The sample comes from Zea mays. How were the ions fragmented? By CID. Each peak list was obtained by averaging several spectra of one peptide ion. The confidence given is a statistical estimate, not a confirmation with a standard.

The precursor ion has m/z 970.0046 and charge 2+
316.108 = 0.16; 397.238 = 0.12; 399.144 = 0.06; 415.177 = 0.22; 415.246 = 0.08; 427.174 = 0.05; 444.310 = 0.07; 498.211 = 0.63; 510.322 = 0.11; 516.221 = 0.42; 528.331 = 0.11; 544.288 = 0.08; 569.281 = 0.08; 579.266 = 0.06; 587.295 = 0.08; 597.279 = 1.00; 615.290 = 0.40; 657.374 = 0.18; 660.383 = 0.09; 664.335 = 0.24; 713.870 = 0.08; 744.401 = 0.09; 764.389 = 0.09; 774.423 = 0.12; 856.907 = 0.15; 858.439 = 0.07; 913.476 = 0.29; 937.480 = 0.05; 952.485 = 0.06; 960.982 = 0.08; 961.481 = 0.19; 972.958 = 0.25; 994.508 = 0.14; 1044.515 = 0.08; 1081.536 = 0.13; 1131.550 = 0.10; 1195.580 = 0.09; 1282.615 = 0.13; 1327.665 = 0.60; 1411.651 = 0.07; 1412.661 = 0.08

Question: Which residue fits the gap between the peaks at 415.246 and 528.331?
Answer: Observed 113.085, residue mass 113.084, matched to leucine or isoleucine (L/I).

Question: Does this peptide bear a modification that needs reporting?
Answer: Nope.

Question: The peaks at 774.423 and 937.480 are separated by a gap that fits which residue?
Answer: Spacing 163.057 -> tyrosine (Y), residue mass 163.063.

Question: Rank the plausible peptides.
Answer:
- LISTLESNSGYNTDALLK (99%)

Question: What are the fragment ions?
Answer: 397.238: b4-H2O; 415.246: b4; 444.310: y4; 510.322: b5-H2O; 528.331: b5; 657.374: b6; 660.383: y6; 744.401: b7; 774.423: y7; 856.907: y16^2; 858.439: b8; 937.480: y8; 960.982: precursor-H2O^2; 961.481: precursor-NH3^2; 994.508: y9; 1081.536: y10; 1195.580: y11; 1282.615: y12; 1411.651: y13; 1412.661: y13 iso1

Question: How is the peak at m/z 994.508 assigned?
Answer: Assignment for m/z 994.508: y9, i.e. the last 9 residues (GYNTDALLK), charge 1+.

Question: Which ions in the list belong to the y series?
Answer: y4, y6, y7, y8, y9, y10, y11, y12, y13 and y16.